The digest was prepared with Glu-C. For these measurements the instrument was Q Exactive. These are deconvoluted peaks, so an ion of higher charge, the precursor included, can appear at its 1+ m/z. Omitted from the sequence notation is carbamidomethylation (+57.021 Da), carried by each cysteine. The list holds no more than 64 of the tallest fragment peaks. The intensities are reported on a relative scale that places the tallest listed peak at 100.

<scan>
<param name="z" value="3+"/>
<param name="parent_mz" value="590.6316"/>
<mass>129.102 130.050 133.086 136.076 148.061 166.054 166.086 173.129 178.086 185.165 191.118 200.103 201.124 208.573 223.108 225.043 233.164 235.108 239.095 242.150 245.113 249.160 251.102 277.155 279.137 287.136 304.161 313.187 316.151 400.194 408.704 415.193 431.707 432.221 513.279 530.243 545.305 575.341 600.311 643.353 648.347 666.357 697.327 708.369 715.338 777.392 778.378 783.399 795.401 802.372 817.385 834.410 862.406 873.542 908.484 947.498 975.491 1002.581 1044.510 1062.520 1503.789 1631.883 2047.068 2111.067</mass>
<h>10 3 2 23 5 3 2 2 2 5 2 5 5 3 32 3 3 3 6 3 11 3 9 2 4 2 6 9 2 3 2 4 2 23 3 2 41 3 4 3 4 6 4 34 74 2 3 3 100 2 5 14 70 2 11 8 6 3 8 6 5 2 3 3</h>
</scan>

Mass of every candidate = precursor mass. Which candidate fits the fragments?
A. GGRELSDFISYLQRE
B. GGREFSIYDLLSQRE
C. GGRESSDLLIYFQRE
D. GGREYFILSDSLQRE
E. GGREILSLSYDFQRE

GGRELSDFISYLQRE, choice A. Matched fragment ions of the b and y series: 15 for A, 4 for B, 5 for C, 7 for D and 5 for E.

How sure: almost certain, 99%
Fragment assignments:
y1-H2O 130.050
Y immonium 136.076
y1 148.061
internal LS-CO 173.129
internal LS 201.124
internal SY-CO 223.108
internal LQ 242.150
internal YL-CO 249.160
internal SY 251.102
internal YL 277.155
y2-NH3 287.136
y2 304.161
internal LSD 316.151
b4 400.194
y3-NH3 415.193
b8++ 431.707
y3 432.221
b5 513.279
y4 545.305
b6 600.311
b7-H2O 697.327
y5 708.369
b7 715.338
y6-H2O 777.392
y6-NH3 778.378
y6 795.401
a8 834.410
b8 862.406
y7 908.484
a9 947.498
b9 975.491
b10-H2O 1044.510
b10 1062.520